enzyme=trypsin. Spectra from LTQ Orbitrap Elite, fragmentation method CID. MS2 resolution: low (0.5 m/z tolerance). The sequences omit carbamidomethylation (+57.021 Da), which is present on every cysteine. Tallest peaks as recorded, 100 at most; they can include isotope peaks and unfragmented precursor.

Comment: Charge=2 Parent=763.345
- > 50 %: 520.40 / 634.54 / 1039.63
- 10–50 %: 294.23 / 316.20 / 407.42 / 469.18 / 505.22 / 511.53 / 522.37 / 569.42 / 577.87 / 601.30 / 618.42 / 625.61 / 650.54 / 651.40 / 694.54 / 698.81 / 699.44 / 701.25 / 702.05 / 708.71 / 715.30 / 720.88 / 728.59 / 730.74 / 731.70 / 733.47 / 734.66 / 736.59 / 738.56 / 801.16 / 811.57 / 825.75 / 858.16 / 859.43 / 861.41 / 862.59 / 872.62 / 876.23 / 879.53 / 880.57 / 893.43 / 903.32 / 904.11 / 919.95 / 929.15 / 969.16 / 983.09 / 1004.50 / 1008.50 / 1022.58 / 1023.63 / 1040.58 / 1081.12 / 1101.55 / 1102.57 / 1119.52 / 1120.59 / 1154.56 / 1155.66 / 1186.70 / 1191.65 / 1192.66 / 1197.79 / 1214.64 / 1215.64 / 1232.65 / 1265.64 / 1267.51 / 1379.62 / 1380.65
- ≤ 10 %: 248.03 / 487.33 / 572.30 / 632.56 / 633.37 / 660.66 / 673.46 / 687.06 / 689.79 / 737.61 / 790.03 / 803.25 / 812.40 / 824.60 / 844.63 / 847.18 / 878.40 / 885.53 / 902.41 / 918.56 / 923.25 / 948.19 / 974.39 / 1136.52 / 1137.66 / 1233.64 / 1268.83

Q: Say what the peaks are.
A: 294.23 is y2+ +FK, 407.42 is y3+ +L, 522.37 is y4+ +D, 650.54 is y5+ +K, 879.53 is y7+ +ND, 1039.63 is y8+ +C, 520.40 is y8++, 1154.56 is y9+ +D, 577.87 is y9++, 1267.51 is y10+ +I, 634.54 is y10++, 487.33 is b4+, 876.23 is b7+ +CND, 1004.50 is b8+ +K, 1119.52 is b9+ +D, 1232.65 is b10+ +L, 1379.62 is b11+ +F, 632.56 is y5-H2O+, 1022.58 is y8-NH3+, 469.18 is b4-H2O+, 859.43 is b7-NH3+, 1101.55 is b9-H2O+, 1214.64 is b10-H2O+, 651.40 is y5+ isotope, 880.57 is y7+ isotope, 1023.63 is y8-NH3+ isotope, 1040.58 is y8+ isotope, 1102.57 is b9-H2O+ isotope, 1155.66 is y9+ isotope, 1215.64 is b10-H2O+ isotope, 1233.64 is b10+ isotope, 1380.65 is b11+ isotope

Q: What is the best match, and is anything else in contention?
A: EEIDCNDKDLFK (near certain)

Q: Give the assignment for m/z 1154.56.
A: Ion y9+ is the peak at m/z 1154.56: the last 9 residues (DCNDKDLFK), charge 1+.

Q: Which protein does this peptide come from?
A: Kininogen-1 (KNG1, P01042), residues 24 to 35.

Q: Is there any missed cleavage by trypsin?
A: Uncut after K8; total 1.